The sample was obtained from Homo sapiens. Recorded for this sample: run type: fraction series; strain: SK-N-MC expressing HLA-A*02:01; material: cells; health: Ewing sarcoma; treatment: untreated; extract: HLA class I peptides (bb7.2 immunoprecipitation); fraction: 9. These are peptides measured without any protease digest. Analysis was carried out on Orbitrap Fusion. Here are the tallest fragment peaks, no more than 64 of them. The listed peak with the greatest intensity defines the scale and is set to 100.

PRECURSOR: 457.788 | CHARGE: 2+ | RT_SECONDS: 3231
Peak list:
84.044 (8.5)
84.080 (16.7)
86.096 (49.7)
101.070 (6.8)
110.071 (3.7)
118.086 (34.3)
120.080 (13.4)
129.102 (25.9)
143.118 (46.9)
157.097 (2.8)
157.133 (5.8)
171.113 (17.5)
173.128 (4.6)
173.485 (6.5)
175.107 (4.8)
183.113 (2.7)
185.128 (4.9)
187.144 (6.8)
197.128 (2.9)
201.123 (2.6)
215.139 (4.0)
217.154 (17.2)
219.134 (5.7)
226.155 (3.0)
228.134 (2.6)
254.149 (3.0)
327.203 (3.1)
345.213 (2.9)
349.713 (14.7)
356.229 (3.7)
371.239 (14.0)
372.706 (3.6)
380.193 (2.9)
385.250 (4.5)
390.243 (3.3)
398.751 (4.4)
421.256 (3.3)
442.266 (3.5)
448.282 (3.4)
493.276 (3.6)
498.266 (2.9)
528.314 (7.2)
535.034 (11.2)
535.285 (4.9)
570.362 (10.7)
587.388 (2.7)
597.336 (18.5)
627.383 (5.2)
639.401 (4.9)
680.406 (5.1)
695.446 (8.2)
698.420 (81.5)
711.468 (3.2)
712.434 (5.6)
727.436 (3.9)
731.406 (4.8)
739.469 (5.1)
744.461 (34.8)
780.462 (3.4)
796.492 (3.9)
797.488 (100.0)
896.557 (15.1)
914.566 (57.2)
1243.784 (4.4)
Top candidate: GLGKTLQVV (prob. 99%)
Modified residues: none
Elemental formula: C41H75N11O12
Calculated monoisotopic mass: 913.5597 Da
Explained intensity: 70%
Bond coverage: 6 of 8
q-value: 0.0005
Protein: Transcriptional regulator ATRX (ATRX, P46100)
Protein's organism: Homo sapiens
Fragment annotation:
118.09: y1
217.15: y2
345.21: y3
744.46: y7
171.11: b2
228.13: b3
356.23: b4
570.36: b6
698.42: b7
349.71: b7^2
797.49: b8
327.20: y3-H2O
727.44: y7-NH3
680.41: b7-H2O
780.46: b8-NH3
390.24: b8-H2O^2
143.12: a2
914.57: prec
187.14: internal-TL-CO
197.13: internal-TL-H2O
215.14: internal-TL
442.27: internal-TLQV
84.04: Imm-Q-NH3
84.08: Imm-K-NH3
86.10: Imm-L/I
101.07: Imm-Q